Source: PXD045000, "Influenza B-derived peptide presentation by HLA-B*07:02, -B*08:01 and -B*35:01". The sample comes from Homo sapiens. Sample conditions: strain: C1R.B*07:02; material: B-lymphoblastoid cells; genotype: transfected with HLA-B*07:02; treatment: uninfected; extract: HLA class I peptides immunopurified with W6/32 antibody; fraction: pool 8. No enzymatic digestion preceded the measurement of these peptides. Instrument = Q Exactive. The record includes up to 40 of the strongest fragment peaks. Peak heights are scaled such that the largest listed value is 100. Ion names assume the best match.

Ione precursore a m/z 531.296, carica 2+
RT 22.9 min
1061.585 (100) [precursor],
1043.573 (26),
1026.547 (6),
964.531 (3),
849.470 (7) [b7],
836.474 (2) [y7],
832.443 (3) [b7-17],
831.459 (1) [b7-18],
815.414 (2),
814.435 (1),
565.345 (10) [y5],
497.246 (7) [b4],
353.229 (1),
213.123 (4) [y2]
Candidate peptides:
1) QPRDPVRPP: good
Elemental formula: C46H76N16O13
Calculated mass: 1060.5778 Da
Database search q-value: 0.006
From protein: RING finger and SPRY domain-containing protein 1 (RSPRY1, Q96DX4)
Protein positions: 76-84
Taxon: Homo sapiens
Order not shown by the fragments: Q1-P2, R3-D4, P5-R7